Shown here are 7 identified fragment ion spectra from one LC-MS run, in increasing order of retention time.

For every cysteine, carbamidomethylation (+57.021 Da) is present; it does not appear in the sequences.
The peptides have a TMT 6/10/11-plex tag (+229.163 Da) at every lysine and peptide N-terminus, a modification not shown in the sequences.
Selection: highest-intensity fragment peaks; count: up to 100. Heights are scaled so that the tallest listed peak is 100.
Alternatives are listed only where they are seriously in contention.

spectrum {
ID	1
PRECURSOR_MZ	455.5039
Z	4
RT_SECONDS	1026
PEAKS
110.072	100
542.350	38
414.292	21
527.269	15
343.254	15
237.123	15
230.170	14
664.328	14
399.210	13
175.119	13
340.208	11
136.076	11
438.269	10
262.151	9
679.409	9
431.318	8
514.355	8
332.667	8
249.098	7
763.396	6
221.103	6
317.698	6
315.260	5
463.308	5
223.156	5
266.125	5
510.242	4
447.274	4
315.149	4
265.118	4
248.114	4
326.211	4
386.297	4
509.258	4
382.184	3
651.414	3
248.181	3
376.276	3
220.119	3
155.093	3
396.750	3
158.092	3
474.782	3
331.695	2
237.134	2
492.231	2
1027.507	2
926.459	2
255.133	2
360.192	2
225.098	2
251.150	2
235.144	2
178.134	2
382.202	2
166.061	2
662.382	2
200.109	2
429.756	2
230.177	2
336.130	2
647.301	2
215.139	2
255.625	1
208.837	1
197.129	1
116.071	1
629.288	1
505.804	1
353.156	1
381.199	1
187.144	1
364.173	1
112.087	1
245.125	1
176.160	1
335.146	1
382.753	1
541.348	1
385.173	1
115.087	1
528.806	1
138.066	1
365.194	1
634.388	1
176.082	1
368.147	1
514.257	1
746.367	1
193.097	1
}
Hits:
1) LAQHITYVHQHSR	firm, 99%
Observed mass: 1817.986 Da
Annotation: 175.12 is y1, 262.15 is y2, 399.21 is y3, 200.11 is y3^2, 527.27 is y4, 664.33 is y5, 332.67 is y5^2, 763.40 is y6, 382.20 is y6^2, 926.46 is y7, 1027.51 is y8, 514.26 is y8^2, 343.25 is b1, 414.29 is b2, 542.35 is b3, 679.41 is b4, 340.21 is b4^2, 396.75 is b5^2, 447.27 is b6^2, 528.81 is b7^2, 158.09 is y1-NH3, 245.13 is y2-NH3, 381.20 is y3-H2O, 382.18 is y3-NH3, 509.26 is y4-H2O, 510.24 is y4-NH3, 255.63 is y4-NH3^2, 647.30 is y5-NH3, 746.37 is y6-NH3, 662.38 is b4-NH3, 331.70 is b4-NH3^2, 438.27 is b6-H2O^2, 315.26 is a1, 386.30 is a2, 514.36 is a3, 651.41 is a4, 187.14 is int. IT-CO, 197.13 is int. IT-H2O, 215.14 is int. IT, 223.16 is int. HI-CO, 225.10 is int. HS, 237.12 is int. TY-CO, 237.13 is int. VH, 251.15 is int. HI, 265.12 is int. TY, 266.13 is int. QH, 335.15 is int. QHS-H2O, 353.16 is int. QHS, 365.19 is int. VHQ, 110.07 is imm. H, 112.09 is imm. R-NH3, 136.08 is imm. Y, 230.17 is intact tag

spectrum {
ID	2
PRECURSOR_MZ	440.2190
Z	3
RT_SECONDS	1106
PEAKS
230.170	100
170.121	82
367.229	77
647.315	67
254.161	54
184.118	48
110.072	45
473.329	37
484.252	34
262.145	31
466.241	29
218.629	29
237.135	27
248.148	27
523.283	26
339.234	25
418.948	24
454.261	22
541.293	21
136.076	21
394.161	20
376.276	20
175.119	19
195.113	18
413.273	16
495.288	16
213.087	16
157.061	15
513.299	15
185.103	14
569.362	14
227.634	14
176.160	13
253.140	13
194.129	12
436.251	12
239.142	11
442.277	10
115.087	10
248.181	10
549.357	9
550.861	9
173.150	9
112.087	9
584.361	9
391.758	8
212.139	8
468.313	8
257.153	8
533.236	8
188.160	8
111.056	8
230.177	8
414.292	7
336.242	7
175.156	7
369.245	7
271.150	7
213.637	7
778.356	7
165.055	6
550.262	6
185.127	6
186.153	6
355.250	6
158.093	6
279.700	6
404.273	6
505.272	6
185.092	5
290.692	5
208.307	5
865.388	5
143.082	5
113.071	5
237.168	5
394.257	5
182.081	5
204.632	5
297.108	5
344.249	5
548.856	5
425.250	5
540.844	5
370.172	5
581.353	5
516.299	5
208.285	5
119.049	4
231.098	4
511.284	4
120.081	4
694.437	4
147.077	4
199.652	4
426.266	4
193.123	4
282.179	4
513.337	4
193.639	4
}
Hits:
1) HSSMPRPDY	firm, 99%
Observed mass: 1317.635 Da
Annotation: 182.08 is y1, 297.11 is y2, 394.16 is y3, 550.26 is y4, 647.32 is y5, 778.36 is y6, 865.39 is y7, 367.23 is b1, 184.12 is b1^2, 454.26 is b2, 227.63 is b2^2, 541.29 is b3, 271.15 is b3^2, 533.24 is y4-NH3, 436.25 is b2-H2O, 218.63 is b2-H2O^2, 523.28 is b3-H2O, 262.15 is b3-H2O^2, 339.23 is a1, 426.27 is a2, 513.30 is a3, 466.24 is int. PRPD, 110.07 is imm. H, 112.09 is imm. R-NH3, 136.08 is imm. Y, 230.17 is intact tag

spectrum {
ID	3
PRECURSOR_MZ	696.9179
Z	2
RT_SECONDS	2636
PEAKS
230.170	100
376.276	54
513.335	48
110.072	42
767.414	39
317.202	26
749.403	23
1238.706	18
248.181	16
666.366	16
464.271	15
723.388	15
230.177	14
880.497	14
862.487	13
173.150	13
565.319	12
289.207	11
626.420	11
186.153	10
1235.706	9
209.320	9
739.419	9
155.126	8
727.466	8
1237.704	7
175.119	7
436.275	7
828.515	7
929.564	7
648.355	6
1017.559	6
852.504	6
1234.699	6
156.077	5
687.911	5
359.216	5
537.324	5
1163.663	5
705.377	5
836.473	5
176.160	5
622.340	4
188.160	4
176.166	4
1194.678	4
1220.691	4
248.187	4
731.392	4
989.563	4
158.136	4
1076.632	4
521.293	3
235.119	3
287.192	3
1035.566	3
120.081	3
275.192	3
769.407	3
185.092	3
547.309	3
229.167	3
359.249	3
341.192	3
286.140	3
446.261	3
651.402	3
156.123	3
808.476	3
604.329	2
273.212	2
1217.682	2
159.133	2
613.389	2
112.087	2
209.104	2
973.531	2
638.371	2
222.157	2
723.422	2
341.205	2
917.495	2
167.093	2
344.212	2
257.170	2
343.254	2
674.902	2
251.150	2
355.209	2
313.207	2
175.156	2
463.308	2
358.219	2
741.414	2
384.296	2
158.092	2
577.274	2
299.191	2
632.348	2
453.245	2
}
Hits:
1) SFTTTIHK	firm, 99%
Observed mass: 1391.821 Da
Annotation: 376.28 is y1, 513.34 is y2, 626.42 is y3, 727.47 is y4, 828.52 is y5, 929.56 is y6, 1076.63 is y7, 317.20 is b1, 464.27 is b2, 565.32 is b3, 666.37 is b4, 767.41 is b5, 880.50 is b6, 1017.56 is b7, 359.25 is y1-NH3, 446.26 is b2-H2O, 547.31 is b3-H2O, 648.36 is b4-H2O, 749.40 is b5-H2O, 862.49 is b6-H2O, 289.21 is a1, 436.28 is a2, 537.32 is a3, 638.37 is a4, 739.42 is a5, 852.50 is a6, 989.56 is a7, 687.91 is parent-H2O^2, 251.15 is int. IH, 453.25 is int. TTIH, 110.07 is imm. H, 120.08 is imm. F, 230.17 is intact tag

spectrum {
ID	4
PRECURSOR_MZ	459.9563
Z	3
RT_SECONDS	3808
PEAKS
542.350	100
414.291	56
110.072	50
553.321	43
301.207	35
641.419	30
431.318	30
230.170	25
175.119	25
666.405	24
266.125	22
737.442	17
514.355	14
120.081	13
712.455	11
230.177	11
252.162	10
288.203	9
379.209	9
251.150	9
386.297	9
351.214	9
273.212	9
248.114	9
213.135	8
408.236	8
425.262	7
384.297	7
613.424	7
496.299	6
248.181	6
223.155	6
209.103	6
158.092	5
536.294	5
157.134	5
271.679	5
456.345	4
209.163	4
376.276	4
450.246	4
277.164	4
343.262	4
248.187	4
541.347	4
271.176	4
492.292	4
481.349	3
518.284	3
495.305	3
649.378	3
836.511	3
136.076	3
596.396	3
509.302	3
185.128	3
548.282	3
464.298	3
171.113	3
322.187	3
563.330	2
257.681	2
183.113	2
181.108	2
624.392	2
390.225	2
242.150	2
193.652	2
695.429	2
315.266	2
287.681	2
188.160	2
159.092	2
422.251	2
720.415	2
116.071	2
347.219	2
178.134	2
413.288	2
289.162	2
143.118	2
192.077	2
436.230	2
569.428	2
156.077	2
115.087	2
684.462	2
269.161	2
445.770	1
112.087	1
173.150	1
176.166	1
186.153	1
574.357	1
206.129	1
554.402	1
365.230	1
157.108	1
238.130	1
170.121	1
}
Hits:
1) ALQVALGAHLR	firm, 99%
Observed mass: 1376.847 Da
Annotation: 175.12 is y1, 288.20 is y2, 425.26 is y3, 213.14 is y3^2, 496.30 is y4, 553.32 is y5, 277.16 is y5^2, 666.41 is y6, 737.44 is y7, 836.51 is y8, 301.21 is b1, 414.29 is b2, 542.35 is b3, 641.42 is b4, 712.46 is b5, 157.11 is y1-H2O, 158.09 is y1-NH3, 271.18 is y2-NH3, 408.24 is y3-NH3, 536.29 is y5-NH3, 649.38 is y6-NH3, 720.42 is y7-NH3, 624.39 is b4-NH3, 695.43 is b5-NH3, 273.21 is a1, 386.30 is a2, 514.36 is a3, 613.42 is a4, 684.46 is a5, 143.12 is int. VA-CO, 157.13 is int. AL-CO, 171.11 is int. VA, 181.11 is int. AH-CO, 185.13 is int. AL, 209.10 is int. AH, 223.16 is int. HL-CO, 242.15 is int. LQ, 251.15 is int. HL, 266.13 is int. GAH, 322.19 is int. AHL, 379.21 is int. LGAH, 110.07 is imm. H, 112.09 is imm. R-NH3, 230.17 is intact tag

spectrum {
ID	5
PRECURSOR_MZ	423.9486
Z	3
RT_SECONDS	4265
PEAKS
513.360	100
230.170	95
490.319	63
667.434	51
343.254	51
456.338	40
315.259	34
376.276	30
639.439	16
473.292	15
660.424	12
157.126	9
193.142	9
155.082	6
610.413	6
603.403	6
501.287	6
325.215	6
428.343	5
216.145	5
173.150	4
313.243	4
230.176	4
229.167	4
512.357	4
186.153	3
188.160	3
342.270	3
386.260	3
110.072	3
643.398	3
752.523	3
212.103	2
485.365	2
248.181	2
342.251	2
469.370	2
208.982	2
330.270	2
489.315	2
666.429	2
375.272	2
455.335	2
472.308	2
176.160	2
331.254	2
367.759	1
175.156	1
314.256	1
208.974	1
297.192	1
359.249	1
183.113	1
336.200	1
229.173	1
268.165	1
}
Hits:
1) ILGPGLNK	firm, 99%
Observed mass: 1268.824 Da
Annotation: 376.28 is y1, 490.32 is y2, 603.40 is y3, 660.42 is y4, 343.25 is b1, 456.34 is b2, 513.36 is b3, 610.41 is b4, 667.43 is b5, 359.25 is y1-NH3, 472.31 is y2-H2O, 473.29 is y2-NH3, 643.40 is y4-NH3, 315.26 is a1, 428.34 is a2, 485.37 is a3, 639.44 is a5, 155.08 is int. GP, 212.10 is int. GPG, 268.17 is int. LGP, 230.17 is intact tag

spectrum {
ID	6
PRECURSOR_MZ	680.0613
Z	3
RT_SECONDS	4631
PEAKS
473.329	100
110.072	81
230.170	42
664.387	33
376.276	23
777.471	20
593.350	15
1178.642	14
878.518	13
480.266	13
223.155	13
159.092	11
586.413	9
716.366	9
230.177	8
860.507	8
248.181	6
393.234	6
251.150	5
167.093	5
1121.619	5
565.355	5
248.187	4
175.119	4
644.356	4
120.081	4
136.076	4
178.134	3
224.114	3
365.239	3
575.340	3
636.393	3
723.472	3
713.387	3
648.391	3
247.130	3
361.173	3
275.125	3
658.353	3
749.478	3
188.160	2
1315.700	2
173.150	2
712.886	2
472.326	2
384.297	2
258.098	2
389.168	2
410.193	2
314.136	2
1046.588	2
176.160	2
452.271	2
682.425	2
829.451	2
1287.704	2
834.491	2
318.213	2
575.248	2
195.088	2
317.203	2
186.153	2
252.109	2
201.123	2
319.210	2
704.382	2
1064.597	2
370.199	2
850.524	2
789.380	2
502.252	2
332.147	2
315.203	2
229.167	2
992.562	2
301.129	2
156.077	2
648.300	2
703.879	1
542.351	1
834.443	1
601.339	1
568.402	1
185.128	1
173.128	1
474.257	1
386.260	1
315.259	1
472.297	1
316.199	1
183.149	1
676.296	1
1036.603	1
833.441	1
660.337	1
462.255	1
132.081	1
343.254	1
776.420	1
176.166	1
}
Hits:
1) YSIAITWGGHHIPK	firm, 99%
Observed mass: 2037.162 Da
Annotation: 376.28 is y1, 473.33 is y2, 586.41 is y3, 723.47 is y4, 393.23 is b1, 480.27 is b2, 593.35 is b3, 664.39 is b4, 777.47 is b5, 878.52 is b6, 1064.60 is b7, 1121.62 is b8, 1178.64 is b9, 1315.70 is b10, 658.35 is b10^2, 568.40 is y3-H2O, 462.26 is b2-H2O, 575.34 is b3-H2O, 860.51 is b6-H2O, 1046.59 is b7-H2O, 365.24 is a1, 452.27 is a2, 565.36 is a3, 636.39 is a4, 749.48 is a5, 850.52 is a6, 1036.60 is a7, 1287.70 is a10, 167.09 is int. GH-CO, 173.13 is int. SI-CO, 185.13 is int. IA, 195.09 is int. GH, 201.12 is int. SI, 223.16 is int. HI-CO, 247.13 is int. HH-CO, 251.15 is int. HI, 252.11 is int. GGH, 275.13 is int. HH, 301.13 is int. WGG, 332.15 is int. GHH, 389.17 is int. GGHH, 110.07 is imm. H, 136.08 is imm. Y, 159.09 is imm. W, 230.17 is intact tag

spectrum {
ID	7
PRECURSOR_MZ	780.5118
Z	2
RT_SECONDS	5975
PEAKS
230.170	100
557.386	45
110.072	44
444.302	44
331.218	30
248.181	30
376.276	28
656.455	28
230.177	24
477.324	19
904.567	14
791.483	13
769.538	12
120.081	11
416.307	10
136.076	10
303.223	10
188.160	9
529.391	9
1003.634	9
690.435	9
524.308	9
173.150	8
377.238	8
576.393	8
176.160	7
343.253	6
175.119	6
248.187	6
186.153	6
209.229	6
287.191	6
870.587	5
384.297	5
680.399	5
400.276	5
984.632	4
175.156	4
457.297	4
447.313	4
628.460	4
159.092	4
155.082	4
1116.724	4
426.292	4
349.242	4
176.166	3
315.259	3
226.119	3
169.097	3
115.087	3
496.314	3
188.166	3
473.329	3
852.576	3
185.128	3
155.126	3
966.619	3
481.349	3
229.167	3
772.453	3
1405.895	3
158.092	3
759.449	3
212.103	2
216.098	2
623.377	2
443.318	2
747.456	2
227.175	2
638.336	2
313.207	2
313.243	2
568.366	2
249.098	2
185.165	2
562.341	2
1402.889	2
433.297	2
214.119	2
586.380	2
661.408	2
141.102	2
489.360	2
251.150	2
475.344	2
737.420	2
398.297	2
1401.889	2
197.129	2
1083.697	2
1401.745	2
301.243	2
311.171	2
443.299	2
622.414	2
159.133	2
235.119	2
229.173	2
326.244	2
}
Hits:
1) TLIVLTNVTK	firm, 99%
Observed mass: 1559.009 Da
Annotation: 376.28 is y1, 477.32 is y2, 576.39 is y3, 690.44 is y4, 791.48 is y5, 904.57 is y6, 1003.63 is y7, 1116.72 is y8, 331.22 is b1, 444.30 is b2, 557.39 is b3, 656.46 is b4, 769.54 is b5, 870.59 is b6, 984.63 is b7, 1083.70 is b8, 426.29 is b2-H2O, 852.58 is b6-H2O, 966.62 is b7-H2O, 303.22 is a1, 416.31 is a2, 529.39 is a3, 628.46 is a4, 214.12 is int. NV, 216.10 is int. TN, 227.18 is int. LI, 326.24 is int. LIV, 230.17 is intact tag

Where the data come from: The biological source of the sample is Homo sapiens. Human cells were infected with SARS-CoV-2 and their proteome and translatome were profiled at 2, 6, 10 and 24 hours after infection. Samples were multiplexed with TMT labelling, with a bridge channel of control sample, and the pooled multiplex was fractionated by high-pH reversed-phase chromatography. Sample conditions: run type: fraction series; material: cells; fraction: 8. Proteolysis was carried out with trypsin. How were the spectra acquired? On Q Exactive HF, using HCD.